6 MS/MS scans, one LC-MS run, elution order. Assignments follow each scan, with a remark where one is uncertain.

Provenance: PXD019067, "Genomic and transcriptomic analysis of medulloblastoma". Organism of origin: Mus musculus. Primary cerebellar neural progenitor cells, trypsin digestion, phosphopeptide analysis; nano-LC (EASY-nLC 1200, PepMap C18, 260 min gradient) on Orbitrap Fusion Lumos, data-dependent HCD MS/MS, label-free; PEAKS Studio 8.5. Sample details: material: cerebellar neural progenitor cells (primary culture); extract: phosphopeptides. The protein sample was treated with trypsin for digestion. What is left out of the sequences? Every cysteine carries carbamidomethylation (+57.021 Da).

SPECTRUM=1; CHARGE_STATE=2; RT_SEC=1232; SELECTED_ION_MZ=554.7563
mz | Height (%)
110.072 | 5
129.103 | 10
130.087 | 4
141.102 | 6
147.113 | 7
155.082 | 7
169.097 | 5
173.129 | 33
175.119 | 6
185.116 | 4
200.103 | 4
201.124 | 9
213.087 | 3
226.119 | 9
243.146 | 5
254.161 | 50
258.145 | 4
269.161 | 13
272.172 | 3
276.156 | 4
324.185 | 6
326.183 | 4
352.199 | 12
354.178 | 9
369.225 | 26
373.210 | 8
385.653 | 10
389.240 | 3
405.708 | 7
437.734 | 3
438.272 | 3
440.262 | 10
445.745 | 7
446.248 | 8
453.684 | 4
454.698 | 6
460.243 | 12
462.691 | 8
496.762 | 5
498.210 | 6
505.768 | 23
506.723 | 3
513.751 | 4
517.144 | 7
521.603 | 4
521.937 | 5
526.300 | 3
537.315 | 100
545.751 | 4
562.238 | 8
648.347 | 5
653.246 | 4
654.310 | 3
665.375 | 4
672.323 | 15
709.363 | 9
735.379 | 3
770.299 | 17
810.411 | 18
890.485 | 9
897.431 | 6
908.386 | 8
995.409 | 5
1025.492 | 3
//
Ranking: {"SLTNS[Phospho]HLEK": "85%", "SLT[Phospho]NSHLEK": "10%"}
Matched intensity: 26%; Taxon: Mus musculus; Neutral mass: 1107.498 Da
Annotated peaks, taking the likeliest candidate:
y1: 147.113
y2: 276.156
y3: 389.240
y4: 526.300
y7: 908.386
y7++: 454.698
b2: 201.124
y1-H2O: 129.103
y1-NH3: 130.087
y2-H2O: 258.145
y6-H3PO4: 709.363
y7-H3PO4: 810.411
y7-H3PO4++: 405.708
b7-H3PO4: 735.379
a2: 173.129
parent-H3PO4++: 505.768
parent-H2O++: 545.751
H immonium: 110.072

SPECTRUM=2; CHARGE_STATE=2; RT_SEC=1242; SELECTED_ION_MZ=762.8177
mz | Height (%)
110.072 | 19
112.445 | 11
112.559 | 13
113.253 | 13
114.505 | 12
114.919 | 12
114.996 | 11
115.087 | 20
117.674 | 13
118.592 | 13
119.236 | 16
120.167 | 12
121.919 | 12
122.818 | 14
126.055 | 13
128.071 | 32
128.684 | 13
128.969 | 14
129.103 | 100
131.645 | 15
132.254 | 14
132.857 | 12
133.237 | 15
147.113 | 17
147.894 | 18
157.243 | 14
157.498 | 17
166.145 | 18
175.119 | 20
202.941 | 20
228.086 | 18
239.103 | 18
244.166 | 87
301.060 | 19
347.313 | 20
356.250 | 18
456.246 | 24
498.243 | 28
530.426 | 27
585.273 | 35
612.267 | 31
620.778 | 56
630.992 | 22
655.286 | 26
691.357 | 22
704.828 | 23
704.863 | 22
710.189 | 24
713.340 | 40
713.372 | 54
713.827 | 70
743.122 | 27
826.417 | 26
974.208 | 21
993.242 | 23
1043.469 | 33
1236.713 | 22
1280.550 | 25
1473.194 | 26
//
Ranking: {"VSS[Phospho]QGCLQSHADR": "90%", "VS[Phospho]SQGCLQSHADR": "10%"}
Matched intensity: 23%; Taxon: Mus musculus; Neutral mass: 1523.621 Da
Annotated peaks, taking the likeliest candidate:
y1: 175.119
y4: 498.243
y5: 585.273
y6: 713.340
y7: 826.417
y9: 1043.469
y11-H3PO4++: 620.778
parent-H3PO4++: 713.827
H immonium: 110.072

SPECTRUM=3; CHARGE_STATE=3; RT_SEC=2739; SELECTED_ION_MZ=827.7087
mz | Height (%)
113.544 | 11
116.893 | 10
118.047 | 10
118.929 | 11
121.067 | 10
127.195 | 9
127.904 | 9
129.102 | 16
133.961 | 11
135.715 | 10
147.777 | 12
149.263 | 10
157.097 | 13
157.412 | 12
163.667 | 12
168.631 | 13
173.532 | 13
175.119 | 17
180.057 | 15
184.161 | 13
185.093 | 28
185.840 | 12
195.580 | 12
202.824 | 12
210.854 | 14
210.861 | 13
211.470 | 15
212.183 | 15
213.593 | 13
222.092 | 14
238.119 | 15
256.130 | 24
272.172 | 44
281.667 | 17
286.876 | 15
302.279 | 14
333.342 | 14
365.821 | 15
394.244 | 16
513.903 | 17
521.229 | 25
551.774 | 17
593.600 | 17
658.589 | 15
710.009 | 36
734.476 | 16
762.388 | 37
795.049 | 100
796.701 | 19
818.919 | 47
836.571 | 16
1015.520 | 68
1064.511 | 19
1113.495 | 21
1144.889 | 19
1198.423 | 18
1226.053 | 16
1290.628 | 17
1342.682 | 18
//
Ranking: {"SPAPVQS[Phospho]PRPQSQPPHSSPS[Phospho]PR": "60%", "SPAPVQS[Phospho]PRPQSQPPHSS[Phospho]PSPR": "20%", "SPAPVQS[Phospho]PRPQSQPPHS[Phospho]SPSPR": "10%"}
Neutral mass: 2480.104 Da
Annotated peaks, taking the likeliest candidate:
y1: 175.119
y2: 272.172
y9++: 521.229
y19++: 1113.495
b2: 185.093
b3: 256.130
y15-H3PO4++: 818.919
y19-H3PO4++: 1064.511
b3-H2O: 238.119
b13-H3PO4: 1342.682
a2: 157.097
parent-H3PO4+++: 795.049

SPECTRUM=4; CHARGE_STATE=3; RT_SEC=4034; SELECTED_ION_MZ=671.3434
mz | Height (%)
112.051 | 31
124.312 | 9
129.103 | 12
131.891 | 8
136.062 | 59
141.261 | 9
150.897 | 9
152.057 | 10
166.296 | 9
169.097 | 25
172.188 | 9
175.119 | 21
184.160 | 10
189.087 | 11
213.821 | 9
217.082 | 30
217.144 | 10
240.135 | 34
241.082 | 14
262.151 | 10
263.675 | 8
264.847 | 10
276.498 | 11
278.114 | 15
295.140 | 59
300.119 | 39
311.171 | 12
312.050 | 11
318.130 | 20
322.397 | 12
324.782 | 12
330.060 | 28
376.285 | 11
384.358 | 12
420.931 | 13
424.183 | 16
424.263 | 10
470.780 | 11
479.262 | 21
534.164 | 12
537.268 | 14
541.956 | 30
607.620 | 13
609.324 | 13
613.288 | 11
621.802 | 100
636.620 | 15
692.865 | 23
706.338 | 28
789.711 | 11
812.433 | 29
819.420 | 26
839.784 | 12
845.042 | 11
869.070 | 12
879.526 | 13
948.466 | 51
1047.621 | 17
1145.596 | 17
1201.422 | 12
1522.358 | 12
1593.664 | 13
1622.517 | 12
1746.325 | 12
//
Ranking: {"SETAPAAPAAPAPVEKT[Phospho]PVK": "90%"}
Matched intensity: 18%; Taxon: Mus musculus; Neutral mass: 2011.008 Da
Annotated peaks:
y10: 1145.596
y13++: 692.865
y16++: 812.433
b2: 217.082
b3: 318.130
y1-H2O: 129.103
y8-H3PO4: 879.526
y10-H3PO4: 1047.621
b3-H2O: 300.119
a2: 189.087

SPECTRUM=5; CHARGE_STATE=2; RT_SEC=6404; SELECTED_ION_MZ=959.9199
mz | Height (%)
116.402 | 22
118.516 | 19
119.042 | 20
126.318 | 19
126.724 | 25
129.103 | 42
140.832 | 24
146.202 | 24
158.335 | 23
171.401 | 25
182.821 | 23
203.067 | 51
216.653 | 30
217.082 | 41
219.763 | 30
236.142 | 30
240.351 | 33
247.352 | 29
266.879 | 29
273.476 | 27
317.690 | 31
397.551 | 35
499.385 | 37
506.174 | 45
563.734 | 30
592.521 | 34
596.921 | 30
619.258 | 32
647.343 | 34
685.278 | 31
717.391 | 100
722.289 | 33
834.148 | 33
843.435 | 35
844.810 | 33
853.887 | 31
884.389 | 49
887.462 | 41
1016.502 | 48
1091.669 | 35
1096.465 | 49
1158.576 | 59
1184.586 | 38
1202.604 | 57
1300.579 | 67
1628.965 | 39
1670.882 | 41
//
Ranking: {"SDSDTLSVETS[Phospho]PSSVATR": "85%"}
Matched intensity: 32%; Taxon: Mus musculus; Neutral mass: 1917.825 Da
Annotated peaks:
y7: 717.391
y8: 884.389
y12: 1300.579
b2: 203.067
b5: 506.174
b6: 619.258
y9-H3PO4: 887.462
y10-H3PO4: 1016.502
y10-H2O: 1096.465
y12-H3PO4: 1202.604

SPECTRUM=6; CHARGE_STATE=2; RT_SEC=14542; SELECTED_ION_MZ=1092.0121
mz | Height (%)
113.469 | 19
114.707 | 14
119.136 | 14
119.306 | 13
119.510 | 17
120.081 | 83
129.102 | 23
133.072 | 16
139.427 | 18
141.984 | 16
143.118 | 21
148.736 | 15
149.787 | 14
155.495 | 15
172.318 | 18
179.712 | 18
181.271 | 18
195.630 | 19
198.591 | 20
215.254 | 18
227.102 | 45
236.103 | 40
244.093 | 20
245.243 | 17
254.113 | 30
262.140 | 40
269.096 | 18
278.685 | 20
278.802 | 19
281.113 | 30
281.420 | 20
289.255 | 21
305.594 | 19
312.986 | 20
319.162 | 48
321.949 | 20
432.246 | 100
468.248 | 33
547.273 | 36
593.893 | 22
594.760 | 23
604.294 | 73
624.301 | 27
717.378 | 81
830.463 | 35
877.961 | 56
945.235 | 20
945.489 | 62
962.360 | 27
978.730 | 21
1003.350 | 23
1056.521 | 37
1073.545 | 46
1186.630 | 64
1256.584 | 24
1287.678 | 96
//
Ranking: {"SSSS[Phospho]PELQTLQDILGDLGDK": "45%", "SSS[Phospho]SPELQTLQDILGDLGDK": "20%", "SS[Phospho]SSPELQTLQDILGDLGDK": "20%", "S[Phospho]SSSPELQTLQDILGDLGDK": "10%"}
Taxon: Mus musculus; Neutral mass: 2182.010 Da
Annotated peaks, taking the likeliest candidate:
y2: 262.140
y3: 319.162
y4: 432.246
y5: 547.273
y6: 604.294
y7: 717.378
y8: 830.463
y9: 945.489
y10: 1073.545
y11: 1186.630
y12: 1287.678
y16++: 877.961
y1-H2O: 129.102
y10-NH3: 1056.521
b3-H2O: 244.093
int. PE: 227.102
int. PELQ: 468.248